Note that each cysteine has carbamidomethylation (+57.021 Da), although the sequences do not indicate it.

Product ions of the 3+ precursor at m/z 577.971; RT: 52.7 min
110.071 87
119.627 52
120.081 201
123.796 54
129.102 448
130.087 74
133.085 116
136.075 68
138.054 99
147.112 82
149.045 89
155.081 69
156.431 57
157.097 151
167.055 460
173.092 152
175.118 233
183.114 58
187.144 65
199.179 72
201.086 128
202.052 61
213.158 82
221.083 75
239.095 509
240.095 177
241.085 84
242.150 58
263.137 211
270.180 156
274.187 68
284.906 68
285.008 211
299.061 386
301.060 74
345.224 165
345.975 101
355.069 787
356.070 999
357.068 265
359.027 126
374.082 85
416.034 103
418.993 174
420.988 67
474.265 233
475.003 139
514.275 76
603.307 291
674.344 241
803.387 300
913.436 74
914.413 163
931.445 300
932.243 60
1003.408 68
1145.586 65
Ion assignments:
| m/z | ion |
|---|---|
| 175.118 | y(1) |
| 274.187 | y(2) |
| 345.224 | y(3) |
| 474.265 | y(4) |
| 603.307 | y(5) |
| 674.344 | y(6) |
| 803.387 | y(7) |
| 931.445 | y(8) |
| 1145.586 | y(10) |
| 157.097 | b(2) |
| 270.180 | b(3) |
| 913.436 | y(8)-H2O |
| 914.413 | y(8)-NH3 |
| 129.102 | a(2) |
Possible sequences: {"GVIVAM(ox)TLQEAEEAVR": "99%"}
Chemical formula: C73H126N20O26S; Bond coverage: 11 of 15; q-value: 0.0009; Stretches of unproven order: G1-V2, V4-M6, T7-L8

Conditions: Proteolytic enzyme: trypsin. The instrument in this experiment was Q Exactive; ions were fragmented by HCD.